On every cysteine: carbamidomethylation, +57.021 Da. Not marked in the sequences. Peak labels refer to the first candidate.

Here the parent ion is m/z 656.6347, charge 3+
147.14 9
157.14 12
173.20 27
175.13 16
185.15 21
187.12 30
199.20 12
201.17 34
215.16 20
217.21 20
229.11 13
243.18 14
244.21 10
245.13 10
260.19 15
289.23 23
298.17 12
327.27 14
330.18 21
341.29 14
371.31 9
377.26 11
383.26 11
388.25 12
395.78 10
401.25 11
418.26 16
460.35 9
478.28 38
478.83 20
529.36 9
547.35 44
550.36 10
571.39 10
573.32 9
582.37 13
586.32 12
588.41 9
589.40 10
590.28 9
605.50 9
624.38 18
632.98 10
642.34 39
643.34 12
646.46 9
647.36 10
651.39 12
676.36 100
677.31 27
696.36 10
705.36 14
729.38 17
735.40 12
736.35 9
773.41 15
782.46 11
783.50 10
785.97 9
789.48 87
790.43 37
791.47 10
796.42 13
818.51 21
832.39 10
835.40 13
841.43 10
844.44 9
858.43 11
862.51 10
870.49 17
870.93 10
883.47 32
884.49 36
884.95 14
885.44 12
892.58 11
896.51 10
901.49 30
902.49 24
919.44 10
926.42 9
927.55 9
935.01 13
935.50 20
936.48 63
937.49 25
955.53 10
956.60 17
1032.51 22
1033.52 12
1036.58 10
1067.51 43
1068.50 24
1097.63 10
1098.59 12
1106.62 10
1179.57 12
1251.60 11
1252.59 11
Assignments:
- y5, 676.36
- y6, 789.48
- y7, 936.48
- y4, 547.35
- y8, 1067.51
- b6, 642.34
- y6 iso1, 790.43
- y14++, 884.49
- b2, 201.17
- b8-H2O, 883.47
- b8, 901.49
- y5 iso1, 677.31
- a2, 173.20
- y7 iso1, 937.49
- y8 iso1, 1068.50
- y2, 289.23
- b9, 1032.51
- b6-H2O, 624.38
- y1, 175.13
- y3, 418.26
- b7, 773.41
- b10, 1179.57
- b3-H2O, 298.17
- b9 iso1, 1033.52
- b6 iso1, 643.34
- y1-H2O, 157.14
- y3-NH3, 401.25
Match: ISDPTQMQMFLEEENR
Match confidence: 99%
Mods: none | Calculated mass: 1966.8765 Da | Precursor error: +2.9 ppm | Share of listed intensity explained: 47% | Bonds covered: 11 of 15 | Source protein: Thermosome (Nmar_1577, A9A5Z5) | Observed mass: 1966.882 Da

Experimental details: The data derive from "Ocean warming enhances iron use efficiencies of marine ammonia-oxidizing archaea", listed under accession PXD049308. Sample organism: Nitrosopumilus maritimus SCM1. The sample: strain: SCM1; material: whole cells; medium: trace metal clean medium with 1 mM ammonia. Digestion protease: trypsin. The peptides were measured on Orbitrap Fusion. Fragments were measured at unit resolution, so match them within 0.5 m/z.